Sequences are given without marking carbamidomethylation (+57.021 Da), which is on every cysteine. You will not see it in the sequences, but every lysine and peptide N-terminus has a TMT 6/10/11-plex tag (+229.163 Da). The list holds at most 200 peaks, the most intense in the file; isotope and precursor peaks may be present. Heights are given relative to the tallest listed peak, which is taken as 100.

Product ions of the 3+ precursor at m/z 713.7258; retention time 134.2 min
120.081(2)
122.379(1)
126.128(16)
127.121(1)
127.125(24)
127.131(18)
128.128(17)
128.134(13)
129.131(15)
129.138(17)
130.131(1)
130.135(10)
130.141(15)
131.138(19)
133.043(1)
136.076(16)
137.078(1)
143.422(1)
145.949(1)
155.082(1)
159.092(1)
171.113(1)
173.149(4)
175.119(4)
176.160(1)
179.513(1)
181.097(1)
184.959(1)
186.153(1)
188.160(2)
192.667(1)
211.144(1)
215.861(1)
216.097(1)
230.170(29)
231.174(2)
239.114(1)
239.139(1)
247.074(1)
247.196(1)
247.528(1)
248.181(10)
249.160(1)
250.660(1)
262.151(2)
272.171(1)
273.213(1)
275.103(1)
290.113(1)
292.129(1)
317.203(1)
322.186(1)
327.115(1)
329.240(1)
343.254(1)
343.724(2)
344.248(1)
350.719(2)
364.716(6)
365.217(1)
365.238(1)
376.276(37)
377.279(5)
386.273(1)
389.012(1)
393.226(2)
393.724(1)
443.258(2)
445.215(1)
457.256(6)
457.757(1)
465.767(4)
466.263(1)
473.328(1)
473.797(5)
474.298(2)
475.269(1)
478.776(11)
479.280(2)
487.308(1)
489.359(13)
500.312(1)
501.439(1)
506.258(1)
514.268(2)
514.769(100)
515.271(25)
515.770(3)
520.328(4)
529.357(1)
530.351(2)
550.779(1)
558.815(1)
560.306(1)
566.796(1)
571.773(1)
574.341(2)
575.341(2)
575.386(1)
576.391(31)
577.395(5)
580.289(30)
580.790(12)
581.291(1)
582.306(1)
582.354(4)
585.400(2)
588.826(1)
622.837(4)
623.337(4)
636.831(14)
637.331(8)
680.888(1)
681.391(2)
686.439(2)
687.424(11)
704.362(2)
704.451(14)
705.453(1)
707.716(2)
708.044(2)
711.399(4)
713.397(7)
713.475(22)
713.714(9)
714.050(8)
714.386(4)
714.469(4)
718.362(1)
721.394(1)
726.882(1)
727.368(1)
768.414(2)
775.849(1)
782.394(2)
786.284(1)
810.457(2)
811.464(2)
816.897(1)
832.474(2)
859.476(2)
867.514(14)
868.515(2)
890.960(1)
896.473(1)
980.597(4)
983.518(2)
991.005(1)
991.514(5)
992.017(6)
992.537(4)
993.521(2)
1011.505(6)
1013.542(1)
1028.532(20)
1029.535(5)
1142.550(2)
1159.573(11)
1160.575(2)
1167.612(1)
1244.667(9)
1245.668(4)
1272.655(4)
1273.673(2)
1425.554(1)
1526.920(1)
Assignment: RNVEGQDMLYQSLK
ID confidence: 0.99
PTMs: only the fixed ones | Calculated monoisotopic mass: 2138.1560 Da | Mass error: -0.2 ppm | Matched intensity: 75% | Bonds covered: 13 of 13 | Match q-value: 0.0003 | Residues whose order the peaks leave open: none
Fragment annotation:
| m/z | ion |
|---|---|
| 126.128 | reporter ion |
| 127.121 | reporter ion |
| 127.125 | reporter ion |
| 127.131 | reporter ion |
| 128.128 | reporter ion |
| 128.134 | reporter ion |
| 129.131 | reporter ion |
| 129.138 | reporter ion |
| 130.131 | reporter ion |
| 130.135 | reporter ion |
| 130.141 | reporter ion |
| 131.138 | reporter ion |
| 136.076 | immonium Y |
| 137.078 | immonium Y isotope |
| 216.097 | int QS |
| 230.170 | cleaved tag |
| 231.174 | cleaved tag isotope |
| 247.074 | int DM |
| 250.660 | b2(2+) |
| 292.129 | int YQ |
| 343.724 | y4-H2O(2+) |
| 364.716 | b4(2+) |
| 365.217 | b4(2+) isotope |
| 376.276 | y1 |
| 377.279 | y1 isotope |
| 386.273 | b1 |
| 393.226 | b5(2+) |
| 393.724 | b5(2+) isotope |
| 457.256 | b6(2+) |
| 457.757 | b6(2+) isotope |
| 489.359 | y2 |
| 500.312 | b2 |
| 506.258 | b7-NH3(2+) |
| 514.268 | y11(3+) |
| 514.769 | b7(2+) |
| 515.271 | b7(2+) isotope |
| 515.770 | b7(2+) 2nd isotope |
| 571.773 | b8-NH3(2+) |
| 576.391 | y3 |
| 577.395 | y3 isotope |
| 580.289 | b8(2+) |
| 580.790 | b8(2+) isotope |
| 581.291 | b8(2+) 2nd isotope |
| 582.354 | b3-NH3 |
| 636.831 | b9(2+) |
| 637.331 | b9(2+) isotope |
| 686.439 | y4-H2O |
| 687.424 | y4-NH3 |
| 704.451 | y4 |
| 705.453 | y4 isotope |
| 707.716 | p-H2O(3+) |
| 708.044 | p-H2O(3+) isotope |
| 711.399 | b4-NH3 |
| 718.362 | b10(2+) |
| 768.414 | b5-NH3 |
| 782.394 | b11(2+) |
| 816.897 | b12-H2O(2+) |
| 867.514 | y5 |
| 868.515 | y5 isotope |
| 896.473 | b6-NH3 |
| 980.597 | y6 |
| 1011.505 | b7-NH3 |
| 1028.532 | b7 |
| 1029.535 | b7 isotope |
| 1142.550 | b8-NH3 |
| 1159.573 | b8 |
| 1160.575 | b8 isotope |
| 1244.667 | a9 |
| 1245.668 | a9 isotope |
| 1272.655 | b9 |

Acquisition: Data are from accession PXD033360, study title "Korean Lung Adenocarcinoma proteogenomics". organism=Homo sapiens. Recorded for this sample: material: lung tissue; clinical group: never-smoker lung adenocarcinoma without EGFR or ALK alteration; extract: tryptic peptides, high-pH reversed-phase fraction, global proteome; fraction: 18. Proteins were proteolysed with trypsin. Instrument: Q Exactive (fragmentation by HCD).